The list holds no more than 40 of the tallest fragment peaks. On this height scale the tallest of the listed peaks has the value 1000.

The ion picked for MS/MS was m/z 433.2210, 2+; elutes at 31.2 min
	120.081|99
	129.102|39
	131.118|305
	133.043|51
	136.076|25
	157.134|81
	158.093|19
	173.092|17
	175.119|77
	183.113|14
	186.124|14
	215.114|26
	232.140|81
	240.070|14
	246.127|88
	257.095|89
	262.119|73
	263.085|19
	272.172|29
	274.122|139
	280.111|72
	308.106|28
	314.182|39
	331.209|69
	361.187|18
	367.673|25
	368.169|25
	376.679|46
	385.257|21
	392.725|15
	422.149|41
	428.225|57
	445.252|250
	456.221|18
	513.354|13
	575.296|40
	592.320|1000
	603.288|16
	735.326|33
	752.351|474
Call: LC(cam)FNVGR (99%)
PTMs: carbamidomethylation on C2 | Theoretical neutral mass: 864.4276 Da | Precursor error: -0.2 ppm | Matched intensity: 79% | Bonds covered: 6 of 6 | Observed mass: 864.427 Da | Order taken from the database: none
Interpreted peaks: 120.081 = imm. F; 133.043 = imm. C(cam); 158.093 = y(1)-NH3; 175.119 = y(1); 215.114 = y(2)-NH3; 232.140 = y(2); 246.127 = a(2); 262.119 = int. FN; 274.122 = b(2); 280.111 = int. C(cam)F-CO; 308.106 = int. C(cam)F; 314.182 = y(3)-NH3; 331.209 = y(3); 361.187 = int. FNV; 368.169 = y(6)-NH3 2+; 376.679 = y(6) 2+; 422.149 = int. C(cam)FN; 428.225 = y(4)-NH3; 445.252 = y(4); 575.296 = y(5)-NH3; 592.320 = y(5); 735.326 = y(6)-NH3; 752.351 = y(6)

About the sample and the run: Fragmented using HCD. These are synthetic peptides, not a digest.